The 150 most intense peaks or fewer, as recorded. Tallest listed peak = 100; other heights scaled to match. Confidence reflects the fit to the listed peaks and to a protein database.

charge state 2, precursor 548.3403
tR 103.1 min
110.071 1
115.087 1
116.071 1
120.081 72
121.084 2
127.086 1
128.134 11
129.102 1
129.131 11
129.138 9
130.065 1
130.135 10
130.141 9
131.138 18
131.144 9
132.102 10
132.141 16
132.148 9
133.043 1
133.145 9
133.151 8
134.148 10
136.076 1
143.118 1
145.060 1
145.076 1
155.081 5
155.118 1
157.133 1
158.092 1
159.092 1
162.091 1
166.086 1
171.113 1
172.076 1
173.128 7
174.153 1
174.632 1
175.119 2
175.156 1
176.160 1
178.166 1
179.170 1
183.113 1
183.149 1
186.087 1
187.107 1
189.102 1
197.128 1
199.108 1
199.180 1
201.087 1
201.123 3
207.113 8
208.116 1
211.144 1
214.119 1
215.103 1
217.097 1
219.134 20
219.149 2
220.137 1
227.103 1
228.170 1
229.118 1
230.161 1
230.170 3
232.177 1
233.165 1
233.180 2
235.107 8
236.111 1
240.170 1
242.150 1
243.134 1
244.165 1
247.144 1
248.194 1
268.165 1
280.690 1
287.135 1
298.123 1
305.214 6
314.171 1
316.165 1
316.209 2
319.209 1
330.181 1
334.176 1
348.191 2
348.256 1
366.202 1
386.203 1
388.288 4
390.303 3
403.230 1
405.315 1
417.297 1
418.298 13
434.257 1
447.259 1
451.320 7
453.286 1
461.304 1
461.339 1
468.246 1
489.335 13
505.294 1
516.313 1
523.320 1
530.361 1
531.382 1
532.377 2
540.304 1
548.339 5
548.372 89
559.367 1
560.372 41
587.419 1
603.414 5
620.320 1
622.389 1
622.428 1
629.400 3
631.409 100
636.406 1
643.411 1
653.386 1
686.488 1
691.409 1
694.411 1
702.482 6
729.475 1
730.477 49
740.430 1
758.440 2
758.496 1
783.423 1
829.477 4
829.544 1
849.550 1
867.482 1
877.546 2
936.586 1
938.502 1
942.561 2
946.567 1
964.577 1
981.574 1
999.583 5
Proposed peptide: [+304.2071]-LAAAVFSL
Confidence: almost certain, 99%
Other candidates: none
PTMs: a TMTpro tag on the N-terminus; Chemical formula: C46[13C]7H87N9[15N]2O13; Monoisotopic mass: 1094.6660 Da; Precursor mass error: +0.0 ppm; Intensity explained: 73%; Bond coverage: 7 of 7; Taxon: Rattus norvegicus
Fragment matches: 120.081 (Imm-F) | 121.084 (Imm-F iso1) | 128.134 (tag reporter) | 129.131 (tag reporter) | 129.138 (tag reporter) | 130.135 (tag reporter) | 130.141 (tag reporter) | 131.138 (tag reporter) | 131.144 (tag reporter) | 132.141 (tag reporter) | 132.148 (tag reporter) | 133.145 (tag reporter) | 133.151 (tag reporter) | 134.148 (tag reporter) | 143.118 (int(AV-CO)) | 171.113 (int(AV)) | 201.123 (y2-H2O) | 207.113 (int(FS-CO)) | 208.116 (int(FS-CO) iso1) | 214.119 (int(AAA)) | 217.097 (int(FS-H2O)) | 219.134 (y2) | 219.149 (int(VF-CO)) | 220.137 (y2 iso1) | 235.107 (int(FS)) | 236.111 (int(FS) iso1) | 242.150 (int(AAV)) | 247.144 (int(VF)) | 305.214 (tag ion) | 316.165 (int(VFS-H2O)) | 334.176 (int(VFS)) | 348.191 (y3-H2O) | 366.202 (y3) | 390.303 (a1) | 418.298 (b1) | 447.259 (y4-H2O) | 461.339 (a2) | 489.335 (b2) | 532.377 (a3) | 548.339 (parent++) | 560.372 (b3) | 603.414 (a4) | 631.409 (b4) | 702.482 (a5) | 730.477 (b5) | 849.550 (a6) | 877.546 (b6) | 936.586 (a7) | 946.567 (b7-H2O) | 964.577 (b7)

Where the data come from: organism=Rattus norvegicus. Sample details: material: hippocampus; time: aged (70 weeks old at start); tmt mix: ethanol gavage and water gavage rats; fraction: 19. Digestion of the proteins employed trypsin. These spectra were measured on Q Exactive HF.